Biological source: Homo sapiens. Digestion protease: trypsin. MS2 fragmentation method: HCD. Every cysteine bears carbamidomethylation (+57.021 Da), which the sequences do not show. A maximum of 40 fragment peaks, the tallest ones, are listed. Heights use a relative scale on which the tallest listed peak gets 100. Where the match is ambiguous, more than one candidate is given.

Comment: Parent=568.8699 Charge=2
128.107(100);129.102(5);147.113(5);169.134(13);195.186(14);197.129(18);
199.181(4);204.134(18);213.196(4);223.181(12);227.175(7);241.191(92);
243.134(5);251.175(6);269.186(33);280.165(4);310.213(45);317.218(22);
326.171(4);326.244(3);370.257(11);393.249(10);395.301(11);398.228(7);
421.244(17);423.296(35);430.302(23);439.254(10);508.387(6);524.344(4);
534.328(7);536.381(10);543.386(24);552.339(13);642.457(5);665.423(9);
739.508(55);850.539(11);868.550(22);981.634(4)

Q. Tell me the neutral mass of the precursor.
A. Neutral mass: 1135.725 Da; formula: (m/z − 1.00728) × 2.

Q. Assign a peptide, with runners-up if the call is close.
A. (+42.01)-LLEPVLLLGK, 0.99

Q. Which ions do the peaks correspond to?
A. y1 at 147.113, y2 at 204.134, y3 at 317.218, y4 at 430.302, y5 at 543.386, y6 at 642.457, y7 at 739.508, y7++ at 370.257, y8 at 868.550, y9 at 981.634, b2 at 269.186, b3 at 398.228, y1-H2O at 129.102, y8-H2O at 850.539, b2-H2O at 251.175, a1 at 128.107, a2 at 241.191, int PV-CO at 169.134, int PV at 197.129, int LL-CO at 199.181, int LL at 227.175, int LE at 243.134, int PVL at 310.213, int EPV at 326.171, int VLL at 326.244, int PVLL at 423.296, int LEPV at 439.254, int PVLLL at 536.381

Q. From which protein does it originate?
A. Small ribosomal subunit protein uS9 (RPS16, P62249), residues 51 to 60.

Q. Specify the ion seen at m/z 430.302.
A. At m/z 430.302: y4, corresponding to the last 4 residues (LLGK), charge 1+.